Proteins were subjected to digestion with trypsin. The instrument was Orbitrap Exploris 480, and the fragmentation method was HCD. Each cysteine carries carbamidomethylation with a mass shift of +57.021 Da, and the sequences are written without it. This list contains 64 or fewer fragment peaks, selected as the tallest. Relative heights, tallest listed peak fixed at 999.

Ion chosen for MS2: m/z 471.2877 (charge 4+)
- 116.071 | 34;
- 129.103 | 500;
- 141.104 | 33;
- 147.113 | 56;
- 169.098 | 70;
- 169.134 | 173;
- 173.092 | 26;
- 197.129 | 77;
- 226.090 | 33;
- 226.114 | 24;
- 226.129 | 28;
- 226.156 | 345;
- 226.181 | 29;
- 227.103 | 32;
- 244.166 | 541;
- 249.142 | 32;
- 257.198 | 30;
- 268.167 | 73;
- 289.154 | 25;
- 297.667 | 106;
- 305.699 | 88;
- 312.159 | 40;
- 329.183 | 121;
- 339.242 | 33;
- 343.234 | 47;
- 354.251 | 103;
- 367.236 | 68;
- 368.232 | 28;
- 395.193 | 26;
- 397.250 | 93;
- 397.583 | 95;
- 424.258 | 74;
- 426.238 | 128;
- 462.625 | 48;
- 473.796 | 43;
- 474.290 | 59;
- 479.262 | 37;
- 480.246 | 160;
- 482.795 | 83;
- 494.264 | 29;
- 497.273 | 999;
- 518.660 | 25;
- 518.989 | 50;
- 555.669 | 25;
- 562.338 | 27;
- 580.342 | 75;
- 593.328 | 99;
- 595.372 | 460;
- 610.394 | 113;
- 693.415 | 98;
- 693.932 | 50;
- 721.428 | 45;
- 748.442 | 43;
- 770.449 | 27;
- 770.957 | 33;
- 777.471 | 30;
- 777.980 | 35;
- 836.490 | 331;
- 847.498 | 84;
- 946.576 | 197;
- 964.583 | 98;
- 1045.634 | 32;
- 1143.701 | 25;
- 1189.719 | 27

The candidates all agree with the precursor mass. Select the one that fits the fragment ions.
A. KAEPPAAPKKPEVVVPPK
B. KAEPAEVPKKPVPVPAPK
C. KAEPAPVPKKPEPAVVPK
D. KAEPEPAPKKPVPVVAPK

C, peptide KAEPAPVPKKPEPAVVPK. b and y ion matches: 7 for A, 9 for B, 21 for C and 8 for D.

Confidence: near certain
Explained peaks:
ion	m/z
b5	497.27
y2	244.17
y1-H2O	129.10
y11^2	595.37
y2-H2O	226.16
y8	836.49
y9-H2O	946.58
int PV-CO	169.13
b5-NH3	480.25
b4	426.24
b3	329.18
y6	610.39
b6^2	297.67
int PKK	354.25
int PEPAVV	593.33
y9	964.58
y11^3+i	397.58
y11^3	397.25
y6^2	305.70
y9^2	482.80
int PV	197.13
int APV	268.17
int PA	169.10
int PAVV	367.24
y9-NH3^2	474.29
y1	147.11
y13^3	462.63
y3	343.23
y7-H2O	721.43
y9-H2O^2	473.80
b3-NH3	312.16
b5-H2O	479.26
b15^2+i	770.96
int PA-CO	141.10
int EP	227.10
b5^2	249.14
int KK	257.20
y15^2	777.47
int PEPAV	494.26
b15^2	770.45
y11	1189.72
int EPAP	395.19
b11	1143.70
y15^3	518.66
b6-NH3^2	289.15